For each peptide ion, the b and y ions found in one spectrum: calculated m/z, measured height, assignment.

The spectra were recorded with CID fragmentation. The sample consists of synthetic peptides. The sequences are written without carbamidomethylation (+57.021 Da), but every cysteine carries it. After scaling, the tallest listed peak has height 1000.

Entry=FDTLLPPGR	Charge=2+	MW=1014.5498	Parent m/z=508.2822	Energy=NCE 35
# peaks
175.119 (7) y1, 213.627 (1) y4++
232.140 (1) y2, 263.103 (16) b2
270.169 (3) y5++, 326.711 (1) y6++
329.193 (10) y3, 364.150 (24) b3
377.235 (21) y7++, 426.246 (1000) y4
434.748 (3) y8++, 477.234 (75) b4
539.330 (154) y5, 590.318 (645) b5
652.414 (34) y6, 687.371 (9) b6
753.462 (31) y7, 784.424 (1) b7
841.445 (2) b8, 868.489 (7) y8
$$$$

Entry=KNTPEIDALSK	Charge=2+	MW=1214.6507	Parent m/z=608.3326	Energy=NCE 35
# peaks
234.145 (105) y2, 243.145 (102) b2
267.150 (3) y5++, 344.193 (97) b3
347.229 (33) y3, 388.213 (1) y7++
418.266 (449) y4, 435.222 (5) b8++
436.740 (47) y8++, 441.246 (5) b4
487.264 (29) y9++, 491.764 (29) b9++
533.293 (105) y5, 535.280 (215) b10++
544.285 (3) y10++, 570.288 (40) b5
646.377 (88) y6, 683.372 (40) b6
775.420 (30) y7, 798.399 (339) b7
869.436 (58) b8, 872.472 (906) y8
973.520 (422) y9, 982.520 (168) b9
1069.552 (209) b10, 1087.563 (1000) y10
$$$$

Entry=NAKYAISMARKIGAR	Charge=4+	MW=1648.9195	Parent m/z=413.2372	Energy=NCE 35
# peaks
175.119 (9) y1, 182.124 (1) y5+++
186.087 (7) b2, 208.634 (9) y4++
234.157 (1) y6+++, 239.126 (1) b4++
246.156 (2) y2, 257.836 (3) y7+++
274.645 (6) b5++, 301.517 (23) y8+++
303.178 (22) y3, 314.182 (5) b3
330.527 (251) y9+++, 350.732 (7) y6++
368.222 (37) y10+++, 374.703 (13) b7++
386.251 (109) y7++, 391.901 (21) y11+++
416.262 (2) y4, 440.223 (10) b8++
446.255 (80) y12+++, 449.924 (11) b12+++
451.771 (165) y8++, 468.931 (5) b13+++
477.246 (10) b4, 488.954 (65) y13+++
492.610 (3) b14+++, 495.287 (1000) y9++
512.633 (193) y14+++, 544.357 (2) y5
548.283 (153) b5, 551.829 (56) y10++
553.792 (7) b10++, 587.348 (12) y11++
617.840 (13) b11++, 661.367 (39) b6
668.880 (32) y12++, 674.382 (1) b12++
700.458 (1) y6, 738.411 (1) b14++
748.399 (11) b7, 879.439 (1) b8
$$$$

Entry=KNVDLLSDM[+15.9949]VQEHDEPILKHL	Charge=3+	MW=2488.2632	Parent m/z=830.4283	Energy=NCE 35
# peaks
243.145 (29) b2, 255.674 (16) y4++
269.161 (575) y2, 285.666 (9) b5++
312.216 (22) y5++, 342.208 (145) b6++
342.214 (145) b3, 385.724 (124) b7++
397.256 (214) y3, 425.263 (43) y7++
457.241 (366) b4, 510.340 (129) y4
551.306 (129) y9++, 566.289 (106) b10++
570.325 (328) b5, 615.828 (102) y10++
630.319 (205) b11++, 683.409 (467) b6
694.840 (14) b12++, 720.477 (464) y6
729.391 (162) y12++, 763.369 (456) b13++
770.441 (313) b7, 820.883 (452) b14++
849.519 (245) y7, 860.422 (233) y14++
885.404 (1000) b15++, 885.468 (1000) b8
933.931 (38) b16++, 960.480 (621) y16++
964.546 (230) y8, 990.473 (246) b17++
1032.503 (85) b9, 1047.015 (363) b18++
1074.536 (606) y18++, 1101.605 (272) y9
1124.070 (450) y19++, 1131.571 (197) b10
1230.648 (60) y10, 1259.630 (79) b11
1358.706 (48) y11, 1388.673 (103) b12
1457.775 (27) y12, 1525.732 (15) b13
1640.758 (14) b14, 1769.801 (32) b15
1806.869 (14) y15
$$$$

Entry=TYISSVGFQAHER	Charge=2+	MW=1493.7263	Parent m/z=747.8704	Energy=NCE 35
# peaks
265.118 (82) b2, 304.162 (39) y2
378.202 (37) b3, 394.196 (3) y6++
422.707 (17) y7++, 441.220 (95) y3
465.234 (21) b4, 472.241 (23) y8++
512.258 (140) y4, 552.266 (15) b5
559.273 (201) y10++, 596.293 (1) b11++
615.815 (388) y11++, 640.316 (144) y5
651.335 (29) b6, 660.815 (1) b12++
697.347 (33) y12++, 708.356 (15) b7
787.385 (179) y6, 844.406 (1000) y7
855.425 (12) b8, 943.474 (245) y8
983.483 (15) b9, 1030.506 (211) y9
1054.520 (23) b10, 1117.538 (382) y10
1191.579 (63) b11, 1230.623 (108) y11
1320.622 (50) b12
$$$$

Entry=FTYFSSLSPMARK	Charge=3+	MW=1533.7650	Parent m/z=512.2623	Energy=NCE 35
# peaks
147.113 (1) y1, 152.111 (1) y2++
187.629 (1) y3++, 249.123 (102) b2
253.149 (1) y4++, 301.676 (18) y5++
303.214 (1) y2, 345.192 (8) y6++
374.251 (3) y3, 401.734 (3) y7++
412.187 (8) b3, 445.250 (18) y8++
488.766 (45) y9++, 505.292 (3) y4
559.255 (3) b4, 562.300 (174) y10++
602.344 (17) y5, 643.832 (1000) y11++
646.287 (16) b5, 689.376 (5) y6
694.356 (183) y12++, 694.837 (183) b12++
733.319 (1) b6, 802.460 (1) y7
846.403 (2) b7, 889.492 (1) y8
933.435 (1) b8, 976.524 (1) y9
$$$$

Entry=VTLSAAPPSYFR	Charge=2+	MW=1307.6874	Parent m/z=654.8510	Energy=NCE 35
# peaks
201.123 (4) b2, 314.207 (4) b3
322.187 (8) y2, 383.698 (21) y6++
401.239 (23) b4, 419.216 (2) y7++
472.277 (63) b5, 485.251 (5) y3
498.251 (19) y9++, 543.314 (314) b6
554.793 (76) y10++, 572.283 (3) y4
605.317 (7) y11++, 640.366 (14) b7
669.336 (13) y5, 737.419 (1) b8
766.388 (1000) y6, 824.451 (4) b9
837.425 (273) y7, 908.462 (62) y8
987.515 (9) b10, 995.495 (50) y9
1108.579 (13) y10, 1134.583 (8) b11
$$$$

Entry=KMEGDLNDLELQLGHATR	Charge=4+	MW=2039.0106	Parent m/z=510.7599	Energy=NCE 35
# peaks
174.106 (2) y3++, 175.119 (18) y1
181.100 (2) y5+++, 195.096 (5) b3++
218.794 (4) y6+++, 223.607 (2) b4++
242.635 (43) y4++, 260.143 (28) b2
261.480 (19) y7+++, 271.146 (76) y5++
276.167 (34) y2, 281.121 (8) b5++
299.175 (33) y8+++, 327.688 (86) y6++
337.663 (51) b6++, 342.189 (29) y9+++
347.204 (76) y3, 379.884 (311) y10+++
389.185 (77) b3, 391.717 (208) y7++
394.684 (122) b7++, 418.226 (144) y11+++
446.207 (19) b4, 448.259 (1000) y8++
452.197 (473) b8++, 484.263 (98) y4
493.935 (95) y13+++, 508.740 (1) b9++
532.278 (13) y14+++, 541.284 (282) y5
551.285 (52) y15+++, 561.234 (168) b5
565.279 (157) b15+++, 569.322 (652) y10++
573.261 (239) b10++, 594.299 (28) y16+++
622.640 (21) b17+++, 626.836 (619) y11++
629.803 (67) b11++, 637.979 (28) y17+++
654.368 (183) y6, 674.318 (199) b6
683.857 (199) y12++, 693.832 (20) b12++
740.399 (9) y13++, 750.374 (44) b13++
778.885 (12) b14++, 782.427 (59) y7
788.361 (60) b7, 847.414 (1) b15++
895.511 (1) y8, 903.388 (251) b8
933.457 (1) b17++, 956.465 (1) y17++
1016.472 (16) b9, 1145.514 (4) b10
1258.598 (1) b11
$$$$

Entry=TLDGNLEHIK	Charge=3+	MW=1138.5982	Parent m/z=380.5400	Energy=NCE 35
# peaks
147.113 (12) y1, 199.132 (3) y3++
215.139 (164) b2, 260.197 (13) y2
263.653 (1) y4++, 320.195 (6) y5++
330.166 (11) b3, 387.187 (25) b4
397.256 (21) y3, 405.727 (93) y7++
440.712 (10) b8++, 463.241 (1000) y8++
497.254 (5) b9++, 501.230 (7) b5
519.783 (199) y9++, 526.298 (29) y4
614.314 (2) b6, 639.382 (12) y5
753.425 (4) y6, 810.447 (1) y7
880.416 (1) b8
$$$$

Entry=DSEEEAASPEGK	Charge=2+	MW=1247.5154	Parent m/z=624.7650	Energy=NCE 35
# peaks
203.066 (10) b2, 204.134 (48) y2
330.172 (10) y7++, 332.109 (31) b3
333.177 (16) y3, 394.693 (12) y8++
430.230 (774) y4, 459.214 (8) y9++
461.151 (95) b4, 517.262 (1000) y5
523.735 (86) y10++, 567.251 (28) y11++
588.299 (435) y6, 590.194 (203) b5
659.336 (363) y7, 661.231 (260) b6
732.268 (676) b7, 788.378 (249) y8
819.300 (565) b8, 916.353 (5) b9
917.421 (172) y9, 1045.396 (76) b10
1046.464 (70) y10, 1102.417 (24) b11
$$$$